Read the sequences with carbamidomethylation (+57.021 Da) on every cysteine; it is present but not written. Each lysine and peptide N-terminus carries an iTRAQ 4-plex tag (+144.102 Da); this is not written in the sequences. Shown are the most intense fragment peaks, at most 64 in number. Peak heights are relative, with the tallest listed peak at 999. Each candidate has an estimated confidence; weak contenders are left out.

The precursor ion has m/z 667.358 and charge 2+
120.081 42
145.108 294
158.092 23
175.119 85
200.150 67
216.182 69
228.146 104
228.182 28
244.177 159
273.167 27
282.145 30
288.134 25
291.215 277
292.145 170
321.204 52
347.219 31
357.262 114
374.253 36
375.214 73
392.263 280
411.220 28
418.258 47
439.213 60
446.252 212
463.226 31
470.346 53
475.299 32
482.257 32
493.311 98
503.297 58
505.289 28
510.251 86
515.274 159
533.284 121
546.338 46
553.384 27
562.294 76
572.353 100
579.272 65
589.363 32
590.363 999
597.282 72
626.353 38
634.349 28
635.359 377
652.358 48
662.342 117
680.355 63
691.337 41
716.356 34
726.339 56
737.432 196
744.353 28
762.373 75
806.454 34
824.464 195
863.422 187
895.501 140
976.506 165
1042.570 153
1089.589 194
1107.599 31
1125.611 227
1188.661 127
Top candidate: M[+15.9949]FASFPTTK
Assignment confidence: almost certain
Also possible: -
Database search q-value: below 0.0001
Neutral mass: 1332.701 Da
Order taken from the database: none
Ions assigned:
| m/z | ion |
|---|---|
| 120.081 | imm(F) |
| 145.108 | cleaved tag |
| 291.215 | y1 |
| 292.145 | b1 |
| 374.253 | y2-H2O |
| 375.214 | b2-CH4SO |
| 392.263 | y2 |
| 411.220 | a2 |
| 439.213 | b2 |
| 446.252 | b3-CH4SO |
| 475.299 | y3-H2O |
| 482.257 | a3 |
| 493.311 | y3 |
| 510.251 | b3 |
| 533.284 | b4-CH4SO |
| 572.353 | y4-H2O |
| 579.272 | b4-H2O |
| 590.363 | y4 |
| 597.282 | b4 |
| 635.359 | parent-CH4SO++ |
| 680.355 | b5-CH4SO |
| 716.356 | a5 |
| 726.339 | b5-H2O |
| 737.432 | y5 |
| 744.353 | b5 |
| 806.454 | y6-H2O |
| 824.464 | y6 |
| 895.501 | y7 |
| 1042.570 | y8 |

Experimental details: The sample was prepared from Mus musculus. Experimental condition: material: sperm; itraq mix: Cmtm4 knockout and wild type. The digestion used trypsin. Which instrument? Q Exactive.